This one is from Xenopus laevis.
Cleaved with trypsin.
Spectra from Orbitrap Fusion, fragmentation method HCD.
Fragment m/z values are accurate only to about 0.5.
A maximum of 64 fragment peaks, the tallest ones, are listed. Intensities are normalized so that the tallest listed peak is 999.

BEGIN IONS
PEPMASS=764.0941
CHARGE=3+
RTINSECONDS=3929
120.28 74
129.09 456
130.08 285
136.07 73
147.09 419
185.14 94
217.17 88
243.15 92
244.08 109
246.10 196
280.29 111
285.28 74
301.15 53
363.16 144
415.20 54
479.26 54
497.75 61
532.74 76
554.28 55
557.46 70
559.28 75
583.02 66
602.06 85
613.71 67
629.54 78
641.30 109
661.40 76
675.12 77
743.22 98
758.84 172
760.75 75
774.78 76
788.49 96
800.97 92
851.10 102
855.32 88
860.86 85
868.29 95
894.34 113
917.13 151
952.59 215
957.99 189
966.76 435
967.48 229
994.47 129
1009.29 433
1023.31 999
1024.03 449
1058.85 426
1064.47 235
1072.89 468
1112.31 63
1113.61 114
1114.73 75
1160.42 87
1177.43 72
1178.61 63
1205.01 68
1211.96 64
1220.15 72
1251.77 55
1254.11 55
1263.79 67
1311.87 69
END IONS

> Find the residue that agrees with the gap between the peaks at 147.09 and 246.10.
Gap: 99.01 | Match: valine (V) | Residue mass: 99.07

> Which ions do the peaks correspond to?
147.09 y1 +K; 246.10 y2 +V; 1113.61 y10; 557.46 y10++; 613.71 y11++ +L; 641.30 b6; 788.49 b7 +F; 1064.47 b9 +FE; 532.74 b9++; 1177.43 b10 +L; 917.13 b16++; 966.76 b17++ +V; 1023.31 b18++ +L; 1072.89 b19++ +V; 129.09 b2 or y1-H2O; 957.99 b17-NH3++ or b17-H2O++; 1114.73 y10 iso1; 1178.61 b10 iso1

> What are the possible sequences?
AGQREVFFELNGQLRSVLVK (prob. 0.99)

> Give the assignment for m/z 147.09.
The identity of the m/z 147.09 peak is y1: the last residue (K), charge 1+.

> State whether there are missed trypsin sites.
It contains 2, located after R4 and R15.